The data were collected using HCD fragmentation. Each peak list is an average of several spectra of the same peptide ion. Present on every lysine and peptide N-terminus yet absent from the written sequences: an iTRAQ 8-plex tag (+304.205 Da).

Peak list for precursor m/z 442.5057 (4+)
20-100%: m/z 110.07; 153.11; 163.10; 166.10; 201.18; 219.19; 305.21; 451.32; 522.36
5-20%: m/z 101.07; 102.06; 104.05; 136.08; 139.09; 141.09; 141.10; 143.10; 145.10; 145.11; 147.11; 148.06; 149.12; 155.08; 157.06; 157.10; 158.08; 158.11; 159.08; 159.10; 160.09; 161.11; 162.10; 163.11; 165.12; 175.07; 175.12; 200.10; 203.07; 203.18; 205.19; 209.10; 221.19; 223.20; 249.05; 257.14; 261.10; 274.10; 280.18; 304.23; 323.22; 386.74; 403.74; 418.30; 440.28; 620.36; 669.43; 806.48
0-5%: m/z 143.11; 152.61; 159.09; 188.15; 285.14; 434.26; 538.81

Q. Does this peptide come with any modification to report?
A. No.

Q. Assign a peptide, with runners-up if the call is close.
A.
* ISDAAQAHFAK [0.99]

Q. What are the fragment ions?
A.
451.32: y1 +K
522.36: y2 +A
669.43: y3 +F
806.48: y4 +H
403.74: y4^2+
538.81: y7^2+ +AQA
418.30: b1 +I
620.36: b3 +SD
274.10: int SDA
101.07: imm(Q)
110.07: imm(H)
305.21: cleaved tag

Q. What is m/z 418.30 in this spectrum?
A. The signal at m/z 418.30 corresponds to b1, namely the first residue (I), charge 1+.

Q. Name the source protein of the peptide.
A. Fe/S biogenesis protein NfuA (nfuA, P63020), residues 4 to 14.

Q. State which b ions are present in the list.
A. b1 and b3.